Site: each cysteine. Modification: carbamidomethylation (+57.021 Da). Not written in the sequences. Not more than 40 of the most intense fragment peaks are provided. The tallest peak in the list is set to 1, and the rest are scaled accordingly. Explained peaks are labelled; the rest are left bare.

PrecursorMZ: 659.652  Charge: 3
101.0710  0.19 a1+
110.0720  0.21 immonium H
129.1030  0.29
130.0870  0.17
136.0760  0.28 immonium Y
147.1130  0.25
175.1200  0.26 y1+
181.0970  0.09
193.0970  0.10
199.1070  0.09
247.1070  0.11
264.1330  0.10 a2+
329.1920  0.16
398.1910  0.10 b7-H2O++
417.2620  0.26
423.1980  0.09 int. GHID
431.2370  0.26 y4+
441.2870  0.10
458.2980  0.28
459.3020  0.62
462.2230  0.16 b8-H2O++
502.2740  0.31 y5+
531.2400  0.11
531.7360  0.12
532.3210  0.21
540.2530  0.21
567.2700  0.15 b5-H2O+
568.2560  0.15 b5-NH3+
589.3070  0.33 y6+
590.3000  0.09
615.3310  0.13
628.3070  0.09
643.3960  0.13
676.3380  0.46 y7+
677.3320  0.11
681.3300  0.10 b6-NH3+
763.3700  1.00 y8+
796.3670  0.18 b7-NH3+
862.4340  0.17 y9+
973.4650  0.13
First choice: QYVGHIDQSSVSSSAAQGR - high, 90%
Chemical formula: C81H129N27O31; Calculated mass: 1975.9348 Da; Intensity explained: 54%; Protein match: Chromosome disjunction protein 3 (NCU03065, Q7SCS6); Measured neutral mass: 1975.934 Da; Stretches of unproven order: Q1-S10, A16-G18

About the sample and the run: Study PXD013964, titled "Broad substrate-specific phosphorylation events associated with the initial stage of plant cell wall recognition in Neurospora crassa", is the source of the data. The sample was sourced from Neurospora crassa. Recorded for this sample: strain: FGSC 2489; genotype: wild type; medium: Vogel's salts, pre-grown on 2% sucrose; treatment: D-galacturonic acid + L-rhamnose; dose: 1 mM each; time: 2 minute. Digest: trypsin. The measurements were made on Q Exactive.